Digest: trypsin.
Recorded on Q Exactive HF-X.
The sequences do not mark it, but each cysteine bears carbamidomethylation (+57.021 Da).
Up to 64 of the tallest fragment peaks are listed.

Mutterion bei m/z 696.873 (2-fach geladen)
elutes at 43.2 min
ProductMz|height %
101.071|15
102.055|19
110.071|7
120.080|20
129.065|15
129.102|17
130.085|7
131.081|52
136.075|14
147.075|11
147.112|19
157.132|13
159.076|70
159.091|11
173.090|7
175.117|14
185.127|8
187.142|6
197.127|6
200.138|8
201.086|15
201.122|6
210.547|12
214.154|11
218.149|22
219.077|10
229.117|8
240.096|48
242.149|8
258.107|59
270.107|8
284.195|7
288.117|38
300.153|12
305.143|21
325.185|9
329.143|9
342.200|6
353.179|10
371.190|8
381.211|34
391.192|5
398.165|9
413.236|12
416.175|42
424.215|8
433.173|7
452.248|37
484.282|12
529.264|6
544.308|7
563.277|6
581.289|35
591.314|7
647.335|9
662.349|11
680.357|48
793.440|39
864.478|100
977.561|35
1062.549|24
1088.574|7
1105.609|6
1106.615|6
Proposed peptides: {"SAEQIALVEAYAK": "very strong"}
Bond coverage: 11 of 12; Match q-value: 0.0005; Observed mass: 1391.731 Da; Order taken from the database: S1-A2
Fragment annotation: y8+ (864.478) | b2+ (159.076) | internal EQ (258.107) | a2+ (131.081) | y6+ (680.357) | internal EQ-H2O (240.096) | b4+ (416.175) | y7+ (793.440) | b3+ (288.117) | y4+ (452.248) | y9+ (977.561) | y5+ (581.289) | y3+ (381.211) | y2+ (218.149) | y1+ (147.112) | imm. E (102.055) | y1-H2O+ (129.102) | internal AE (201.086) | imm. Q (101.071) | imm. Y (136.075) | internal IA-CO (157.132) | internal ALVE (413.236) | internal VEA (300.153) | y6-H2O+ (662.349) | internal QI-CO (214.154) | internal EQI-H2O (353.179) | internal AEQ (329.143) | b4-H2O+ (398.165) | internal QI (242.149) | internal IA (185.127) | y2-H2O+ (200.138) | b3-H2O+ (270.107) | internal EQI (371.190) | internal VE (229.117) | internal ALV (284.195) | internal AE-CO (173.090) | y1-NH3+ (130.085) | y10-H2O++ (544.308) | b5+ (529.264) | internal LVE (342.200) | y10+ 13C (1106.615) | y5-H2O+ (563.277) | y2-NH3+ (201.122) | y10+ (1105.609)